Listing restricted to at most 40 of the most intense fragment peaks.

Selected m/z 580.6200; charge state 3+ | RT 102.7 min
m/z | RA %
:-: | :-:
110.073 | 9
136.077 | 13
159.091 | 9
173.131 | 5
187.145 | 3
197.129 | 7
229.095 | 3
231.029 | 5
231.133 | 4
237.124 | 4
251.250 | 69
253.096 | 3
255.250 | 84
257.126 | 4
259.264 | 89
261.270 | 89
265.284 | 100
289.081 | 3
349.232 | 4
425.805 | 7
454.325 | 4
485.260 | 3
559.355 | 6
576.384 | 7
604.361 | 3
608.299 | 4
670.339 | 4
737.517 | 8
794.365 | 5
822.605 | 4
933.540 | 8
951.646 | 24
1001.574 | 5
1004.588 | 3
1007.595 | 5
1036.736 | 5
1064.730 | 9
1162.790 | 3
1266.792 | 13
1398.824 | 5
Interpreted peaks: {"H immonium": 110.073, "Y immonium": 136.077, "W immonium": 159.091, "b3": 608.299, "y5": 670.339, "b5": 794.365}
Possible sequences:
* [TMTpro]-MGDADYLTAWHR (0.90)
Molecular formula: C71[13C]7H115N19[15N]2O22S | Theoretical neutral mass: 1738.8422 Da | Mass error: -2.3 ppm | Explained intensity: 7% | Observed mass: 1738.838 Da | Stretches of unproven order: M1-D3, A4-D5, Y6-L7, T8-R12

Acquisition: Sample species: Cricetulus griseus. Sample details: run type: fraction series; strain: CHO-K1 GS; material: cells; extract: tryptic peptides, high pH reversed-phase fraction; fraction: fraction 3. The sample was digested using trypsin. The instrument was timsTOF Pro.